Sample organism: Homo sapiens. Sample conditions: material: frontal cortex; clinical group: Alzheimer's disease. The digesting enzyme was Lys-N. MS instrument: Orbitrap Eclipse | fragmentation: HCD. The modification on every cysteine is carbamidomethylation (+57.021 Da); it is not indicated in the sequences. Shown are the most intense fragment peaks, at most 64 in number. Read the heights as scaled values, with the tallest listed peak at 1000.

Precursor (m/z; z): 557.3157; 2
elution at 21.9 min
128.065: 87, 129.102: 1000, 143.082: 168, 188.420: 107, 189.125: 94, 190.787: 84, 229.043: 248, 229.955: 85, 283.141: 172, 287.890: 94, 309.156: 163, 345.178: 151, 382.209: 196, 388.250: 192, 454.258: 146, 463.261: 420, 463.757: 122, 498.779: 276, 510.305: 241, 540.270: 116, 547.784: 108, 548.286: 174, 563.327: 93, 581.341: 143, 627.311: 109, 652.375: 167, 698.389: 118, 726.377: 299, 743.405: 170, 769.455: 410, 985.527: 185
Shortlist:
- KSEPGQVKAAV (confidence 99%)
Mods: none
Error: -1.9 ppm
Explained intensity: 51%
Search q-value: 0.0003
Organism: Homo sapiens
Observed mass: 1112.617 Da
Stretches of unproven order: S2-E3, P4-Q6, K8-A9
Marked peaks: [(463.261, "b9++"), (769.455, "y8"), (726.377, "b7"), (498.779, "b10++"), (510.305, "int PGQVK"), (382.209, "int PGQV"), (388.250, "y4"), (985.527, "y10"), (283.141, "int PGQ"), (345.178, "b3"), (454.258, "b9-H2O++"), (581.341, "int PGQVKA"), (698.389, "a7"), (627.311, "b6"), (189.125, "y2")]